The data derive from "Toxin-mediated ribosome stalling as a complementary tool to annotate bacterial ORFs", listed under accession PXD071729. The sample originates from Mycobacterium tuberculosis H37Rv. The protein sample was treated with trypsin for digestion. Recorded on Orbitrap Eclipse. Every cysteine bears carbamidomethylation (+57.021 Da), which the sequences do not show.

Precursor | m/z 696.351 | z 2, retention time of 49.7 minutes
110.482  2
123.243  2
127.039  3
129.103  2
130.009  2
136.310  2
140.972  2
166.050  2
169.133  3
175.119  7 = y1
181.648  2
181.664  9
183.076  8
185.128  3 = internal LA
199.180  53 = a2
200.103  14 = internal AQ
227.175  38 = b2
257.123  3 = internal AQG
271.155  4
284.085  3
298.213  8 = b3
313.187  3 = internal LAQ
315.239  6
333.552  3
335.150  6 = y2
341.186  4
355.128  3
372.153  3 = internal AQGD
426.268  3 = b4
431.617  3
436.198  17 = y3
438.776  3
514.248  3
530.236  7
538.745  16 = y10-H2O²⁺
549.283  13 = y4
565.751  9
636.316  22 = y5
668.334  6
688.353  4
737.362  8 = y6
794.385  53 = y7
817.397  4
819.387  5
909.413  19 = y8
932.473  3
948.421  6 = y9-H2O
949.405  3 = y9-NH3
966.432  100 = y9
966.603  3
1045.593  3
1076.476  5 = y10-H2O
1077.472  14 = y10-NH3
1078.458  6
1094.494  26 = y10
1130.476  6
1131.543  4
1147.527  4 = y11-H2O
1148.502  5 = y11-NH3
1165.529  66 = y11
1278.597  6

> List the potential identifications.
ILAQGDGTSITCR
Confidence: secure, 99%

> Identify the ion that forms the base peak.
m/z 966.432 = y9; the last 9 residues (GDGTSITCR), charge 1+.

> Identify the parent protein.
Siderophore export accessory protein MmpS5 (mmpS5, P9WJS7), residues 103 to 115.

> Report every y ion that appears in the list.
y1, y2, y3, y4, y5, y6, y7, y8, y9, y10 and y11.

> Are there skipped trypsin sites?
It has none.